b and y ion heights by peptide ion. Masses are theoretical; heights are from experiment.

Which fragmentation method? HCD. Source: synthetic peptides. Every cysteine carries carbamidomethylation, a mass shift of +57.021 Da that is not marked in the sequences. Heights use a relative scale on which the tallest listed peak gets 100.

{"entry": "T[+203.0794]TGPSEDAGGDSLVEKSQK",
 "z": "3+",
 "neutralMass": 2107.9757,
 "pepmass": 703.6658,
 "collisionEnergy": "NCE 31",
 "ms2": {"147.113": [6, "y1+"],"362.203": [17, "y3+"],"490.298": [14, "y4+"],"574.301": [2, "y11++"],"609.820": [6, "y12++"],"619.341": [15, "y5+"],"667.333": [11, "y13++"],"718.409": [15, "y6+"],"731.855": [6, "y14++"],"775.371": [8, "y15++"],"823.897": [36, "y16++"],"852.408": [100, "y17++"],"902.932": [10, "y18++"],"918.525": [13, "y8+"],"1033.552": [2, "y9+"],"1090.574": [6, "y10+"],"1147.595": [18, "y11+"],"1218.632": [16, "y12+"],"1333.659": [16, "y13+"],"1462.702": [3, "y14+"]}}

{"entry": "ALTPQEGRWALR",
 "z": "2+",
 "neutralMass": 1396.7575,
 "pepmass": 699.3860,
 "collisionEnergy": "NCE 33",
 "ms2": {"175.119": [100, "y1+"],"185.128": [60, "b2+"],"286.176": [20, "b3+"],"379.725": [40, "y6++"],"556.802": [100, "y9++"],"607.325": [40, "y10++"],"1223.653": [40, "b11+"]}}

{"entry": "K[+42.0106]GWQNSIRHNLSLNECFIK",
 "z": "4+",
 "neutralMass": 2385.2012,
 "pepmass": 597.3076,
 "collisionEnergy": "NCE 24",
 "ms2": {"147.113": [20, "y1+"],"228.134": [12, "b2+"],"260.197": [4, "y2+"],"405.694": [9, "y6++"],"421.883": [60, "b10+++"],"459.578": [100, "b11+++"],"462.236": [7, "y7++"],"488.588": [98, "b12+++"],"526.283": [15, "b13+++"],"564.297": [29, "b14+++"],"567.296": [18, "y4+"],"575.299": [17, "b9++"],"607.311": [22, "b15+++"],"632.321": [66, "b10++"],"658.339": [4, "y16+++"],"688.863": [30, "b11++"],"696.339": [21, "y5+"],"720.365": [24, "y17+++"],"732.379": [68, "b12++"],"739.372": [27, "y18+++"],"765.896": [11, "y12++"],"788.921": [25, "b13++"],"810.381": [86, "y6+"],"845.942": [7, "b14++"],"865.954": [5, "y14++"],"910.464": [5, "b15++"],"923.466": [46, "y7+"],"1010.498": [56, "y8+"],"1064.013": [6, "b17++"]}}

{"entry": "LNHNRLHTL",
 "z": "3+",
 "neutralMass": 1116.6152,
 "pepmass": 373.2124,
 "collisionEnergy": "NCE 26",
 "ms2": {"132.102": [46, "y1+"],"228.134": [13, "b2+"],"233.150": [37, "y2+"],"318.172": [8, "b5++"],"443.244": [35, "b7++"],"445.751": [69, "y7++"],"493.768": [82, "b8++"],"502.773": [100, "y8++"],"635.337": [18, "b5+"],"748.421": [11, "b6+"],"753.437": [21, "y6+"]}}

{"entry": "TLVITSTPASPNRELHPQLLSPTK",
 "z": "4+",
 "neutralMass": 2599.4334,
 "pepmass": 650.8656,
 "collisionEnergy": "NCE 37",
 "ms2": {"147.113": [11, "y1+"],"215.139": [100, "b2+"],"248.160": [6, "y2+"],"314.207": [25, "b3+"],"345.213": [25, "y3+"],"427.292": [1, "b4+"],"432.245": [20, "y4+"],"442.266": [12, "y8++"],"510.795": [2, "y9++"],"545.329": [6, "y5+"],"567.338": [1, "y10++"],"629.015": [16, "y17+++"],"658.413": [8, "y6+"],"662.697": [3, "y18+++"],"691.708": [2, "y19+++"],"725.390": [4, "y20+++"],"786.472": [3, "y7+"],"815.457": [8, "y14++"],"858.973": [7, "y15++"],"859.465": [5, "b16++"],"883.525": [30, "y8+"],"894.492": [6, "y16++"],"943.018": [34, "y17++"],"971.541": [1, "b10+"],"972.021": [2, "b18++"],"993.542": [6, "y18++"],"1020.584": [2, "y9+"],"1028.563": [2, "b19++"],"1037.058": [10, "y19++"],"1087.582": [13, "y20++"],"1144.124": [1, "y21++"]}}

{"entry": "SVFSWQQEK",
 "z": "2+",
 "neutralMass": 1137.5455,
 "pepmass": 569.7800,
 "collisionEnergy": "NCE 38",
 "ms2": {"147.113": [25, "y1+"],"187.108": [87, "b2+"],"276.155": [15, "y2+"],"334.176": [8, "b3+"],"359.680": [2, "y5++"],"404.214": [43, "y3+"],"532.273": [41, "y4+"],"718.352": [62, "y5+"],"805.384": [100, "y6+"],"952.452": [62, "y7+"]}}

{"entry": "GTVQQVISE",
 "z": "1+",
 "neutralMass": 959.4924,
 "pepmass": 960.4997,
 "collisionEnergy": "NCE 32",
 "ms2": {"159.076": [13, "b2+"],"235.092": [26, "y2+"],"258.145": [28, "b3+"],"348.177": [16, "y3+"],"386.203": [73, "b4+"],"514.262": [99, "b5+"],"613.330": [100, "b6+"],"726.414": [29, "b7+"]}}

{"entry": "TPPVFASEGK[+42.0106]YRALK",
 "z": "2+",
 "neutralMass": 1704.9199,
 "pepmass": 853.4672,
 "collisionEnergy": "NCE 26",
 "ms2": {"147.113": [4, "y1+"],"199.108": [30, "b2+"],"296.160": [5, "b3+"],"395.229": [8, "b4+"],"487.335": [4, "y4+"],"542.297": [9, "b5+"],"613.334": [8, "b6+"],"650.398": [5, "y5+"],"723.872": [8, "b13++"],"754.417": [71, "y13++"],"780.414": [26, "b14++"],"802.943": [100, "y14++"],"829.409": [5, "b8+"],"877.525": [15, "y7+"],"1006.568": [8, "y8+"],"1093.600": [26, "y9+"],"1164.637": [27, "y10+"],"1311.706": [31, "y11+"],"1507.827": [54, "y13+"]}}

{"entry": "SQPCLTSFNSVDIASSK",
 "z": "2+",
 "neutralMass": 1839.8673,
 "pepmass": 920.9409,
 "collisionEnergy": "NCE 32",
 "ms2": {"147.113": [8, "y1+"],"216.098": [35, "b2+"],"234.145": [13, "y2+"],"321.177": [24, "y3+"],"392.214": [31, "y4+"],"505.298": [23, "y5+"],"586.265": [3, "b5+"],"620.325": [23, "y6+"],"687.313": [2, "b6+"],"719.393": [8, "y7+"],"806.425": [17, "y8+"],"813.396": [53, "y15++"],"920.468": [100, "y9+"],"1067.537": [23, "y10+"],"1122.488": [6, "b10+"],"1154.569": [45, "y11+"],"1255.616": [54, "y12+"],"1368.701": [29, "y13+"],"1528.731": [9, "y14+"],"1625.784": [22, "y15+"]}}

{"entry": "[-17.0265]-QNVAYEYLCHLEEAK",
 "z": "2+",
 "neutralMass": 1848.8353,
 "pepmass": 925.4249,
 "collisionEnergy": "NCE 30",
 "ms2": {"147.113": [9, "y1+"],"218.150": [19, "y2+"],"226.082": [3, "b2+"],"325.151": [82, "b3+"],"347.193": [8, "y3+"],"396.188": [100, "b4+"],"476.235": [12, "y4+"],"500.250": [1, "y8++"],"559.251": [23, "b5+"],"581.782": [6, "y9++"],"589.319": [10, "y5+"],"646.303": [5, "y10++"],"688.294": [15, "b6+"],"726.378": [14, "y6+"],"727.835": [14, "y11++"],"763.353": [11, "y12++"],"812.887": [2, "y13++"],"851.357": [4, "b7+"],"852.372": [1, "b14++"],"886.409": [22, "y7+"],"964.441": [1, "b8+"],"999.493": [18, "y8+"],"1162.556": [25, "y9+"],"1261.531": [2, "b10+"],"1291.599": [24, "y10+"],"1374.615": [2, "b11+"],"1454.662": [15, "y11+"],"1503.657": [4, "b12+"],"1525.699": [5, "y12+"],"1632.700": [4, "b13+"],"1703.737": [2, "b14+"]}}

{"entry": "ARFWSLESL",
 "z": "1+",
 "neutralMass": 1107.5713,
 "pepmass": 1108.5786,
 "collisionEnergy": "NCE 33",
 "ms2": {"228.146": [50, "b2+"],"375.214": [17, "b3+"],"561.293": [21, "b4+"],"648.325": [17, "b5+"],"761.409": [12, "b6+"],"890.452": [100, "b7+"],"977.484": [33, "b8+"],"1037.542": [8, "y8+"]}}

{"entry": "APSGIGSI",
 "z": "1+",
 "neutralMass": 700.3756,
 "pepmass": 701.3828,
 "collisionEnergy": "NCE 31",
 "ms2": {"132.102": [7, "y1+"],"169.097": [28, "b2+"],"219.134": [14, "y2+"],"256.129": [14, "b3+"],"276.155": [16, "y3+"],"313.151": [91, "b4+"],"389.239": [7, "y4+"],"426.235": [100, "b5+"],"446.261": [12, "y5+"],"483.256": [30, "b6+"],"533.293": [5, "y6+"],"570.288": [25, "b7+"],"630.346": [52, "y7+"]}}

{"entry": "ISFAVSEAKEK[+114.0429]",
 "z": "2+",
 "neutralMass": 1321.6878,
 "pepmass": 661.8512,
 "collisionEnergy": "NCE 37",
 "ms2": {"201.123": [54, "b2+"],"261.156": [41, "y1+"],"348.192": [27, "b3+"],"390.198": [17, "y2+"],"419.229": [24, "b4+"],"518.293": [40, "y3+"],"589.330": [59, "y4+"],"718.373": [14, "y5+"],"805.405": [100, "y6+"],"904.473": [48, "y7+"],"933.504": [18, "b9+"],"975.511": [25, "y8+"],"1122.579": [24, "y9+"]}}

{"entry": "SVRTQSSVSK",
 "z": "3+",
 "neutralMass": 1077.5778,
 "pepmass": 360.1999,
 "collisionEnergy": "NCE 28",
 "ms2": {"147.113": [44, "y1+"],"172.108": [7, "b3++"],"187.108": [24, "b2+"],"234.145": [100, "y2+"],"333.213": [24, "y3+"],"343.209": [14, "b3+"],"420.245": [36, "y4+"],"444.257": [13, "b4+"],"446.746": [84, "y8++"],"496.280": [38, "y9++"],"507.277": [47, "y5+"],"572.315": [21, "b5+"],"659.347": [27, "b6+"],"746.379": [14, "b7+"],"845.448": [5, "b8+"]}}